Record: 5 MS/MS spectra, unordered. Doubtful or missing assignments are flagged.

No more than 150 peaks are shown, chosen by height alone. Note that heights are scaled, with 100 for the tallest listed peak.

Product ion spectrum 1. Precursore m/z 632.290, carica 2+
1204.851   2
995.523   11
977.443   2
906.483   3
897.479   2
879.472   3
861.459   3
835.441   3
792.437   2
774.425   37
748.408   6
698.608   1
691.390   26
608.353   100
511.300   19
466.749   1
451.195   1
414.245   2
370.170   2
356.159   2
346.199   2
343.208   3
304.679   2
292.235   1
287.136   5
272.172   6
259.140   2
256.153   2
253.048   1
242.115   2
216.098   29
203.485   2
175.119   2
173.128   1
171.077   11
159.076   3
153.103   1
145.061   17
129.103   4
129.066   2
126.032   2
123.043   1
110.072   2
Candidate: SGAASTT[Phospho]PPAAPR (0.95)
Fragment assignments: {"129.07": "int(GA)", "145.06": "b2", "159.08": "int(AS)", "175.12": "y1", "216.10": "b3", "259.14": "a4", "272.17": "y2", "287.14": "b4", "304.68": "y6^2+", "343.21": "y3", "346.20": "y7-H3PO4^2+", "356.16": "b5-H2O", "414.25": "y4", "511.30": "y5", "608.35": "y6", "691.39": "y7-H3PO4", "792.44": "y8-H3PO4", "879.47": "y9-H3PO4", "977.44": "y9"}

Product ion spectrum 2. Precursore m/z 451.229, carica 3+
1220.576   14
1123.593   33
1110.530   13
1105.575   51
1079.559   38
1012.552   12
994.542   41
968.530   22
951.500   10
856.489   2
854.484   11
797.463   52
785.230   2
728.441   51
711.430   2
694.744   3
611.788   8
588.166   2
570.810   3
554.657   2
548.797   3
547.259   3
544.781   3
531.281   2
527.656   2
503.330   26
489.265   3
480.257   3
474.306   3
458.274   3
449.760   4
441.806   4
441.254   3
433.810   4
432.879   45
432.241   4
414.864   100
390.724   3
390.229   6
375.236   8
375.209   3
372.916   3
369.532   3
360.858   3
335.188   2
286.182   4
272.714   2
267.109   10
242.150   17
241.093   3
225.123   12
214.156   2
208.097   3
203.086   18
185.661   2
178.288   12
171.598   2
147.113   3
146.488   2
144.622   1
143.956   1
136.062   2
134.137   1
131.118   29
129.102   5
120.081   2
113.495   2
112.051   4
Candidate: LQNTS[Phospho]PQSLRK (0.98)
Fragment assignments: {"129.10": "y1-H2O", "147.11": "y1", "214.16": "a2", "225.12": "b2-NH3", "242.15": "b2", "503.33": "y4", "547.26": "y9-NH3^2+", "570.81": "y10-H3PO4^2+", "728.44": "y6", "797.46": "y7-H3PO4", "1012.55": "y9-H3PO4", "1110.53": "y9", "1220.58": "y10-H2O"}

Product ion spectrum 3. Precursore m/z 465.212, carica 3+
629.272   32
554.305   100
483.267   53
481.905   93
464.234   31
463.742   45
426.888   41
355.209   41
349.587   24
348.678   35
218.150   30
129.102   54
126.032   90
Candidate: S[Phospho]SSRDNLAQHAK (0.30); else SSS[Phospho]RDNLAQHAK (0.30); else SS[Phospho]SRDNLAQHAK (0.25)
Positional isomers that this scan does not fully resolve.
Fragment assignments for the first candidate: {"129.10": "y1-H2O", "218.15": "y2", "355.21": "y3", "483.27": "y4", "554.31": "y5", "629.27": "b6-H3PO4"}

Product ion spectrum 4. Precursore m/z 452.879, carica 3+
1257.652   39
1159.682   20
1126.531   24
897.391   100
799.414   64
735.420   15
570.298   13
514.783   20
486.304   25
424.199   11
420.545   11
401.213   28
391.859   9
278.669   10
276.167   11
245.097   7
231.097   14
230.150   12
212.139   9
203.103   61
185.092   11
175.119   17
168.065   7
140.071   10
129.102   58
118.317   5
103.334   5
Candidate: TETKPM[Oxidation]S[Phospho]PITR (0.98)
Fragment assignments: {"175.12": "y1", "203.10": "a2", "212.14": "int(TK-H2O)", "230.15": "int(TK)", "231.10": "b2", "245.10": "int(PM[Oxidation])", "276.17": "y2", "486.30": "y4", "514.78": "y9-H3PO4^2+", "799.41": "y7-H3PO4", "897.39": "y7", "1126.53": "y9"}

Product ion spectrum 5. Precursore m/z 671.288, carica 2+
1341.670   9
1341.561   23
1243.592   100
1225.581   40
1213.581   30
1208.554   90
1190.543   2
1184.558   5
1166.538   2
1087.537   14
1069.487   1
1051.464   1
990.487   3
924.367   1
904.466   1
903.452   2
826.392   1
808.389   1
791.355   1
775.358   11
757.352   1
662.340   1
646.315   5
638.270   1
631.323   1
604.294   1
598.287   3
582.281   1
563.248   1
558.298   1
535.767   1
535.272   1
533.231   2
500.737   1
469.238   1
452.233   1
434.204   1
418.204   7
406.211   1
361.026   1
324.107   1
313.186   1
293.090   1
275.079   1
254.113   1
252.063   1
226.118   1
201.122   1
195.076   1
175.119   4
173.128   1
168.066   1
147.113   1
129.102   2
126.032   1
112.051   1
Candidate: S[Phospho]SPSKEIDQDR (0.50); else SS[Phospho]PSKEIDQDR (0.40)
Positional isomers that this scan does not fully resolve.
Fragment assignments for the first candidate: {"175.12": "y1", "254.11": "b3-H3PO4", "418.20": "y3", "452.23": "y7^2+", "469.24": "b5-H3PO4", "533.23": "y4", "535.27": "y9-H2O^2+", "598.29": "b6-H3PO4", "646.32": "y5", "757.35": "y6-H2O", "775.36": "y6", "826.39": "b8-H3PO4", "903.45": "y7", "924.37": "b8", "990.49": "y8", "1069.49": "b10-H3PO4", "1087.54": "y9", "1341.56": "precursor"}

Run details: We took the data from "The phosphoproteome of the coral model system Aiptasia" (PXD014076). This one is from Exaiptasia diaphana. Protease: trypsin. The software merged each recognised isotope cluster into one peak at charge 1.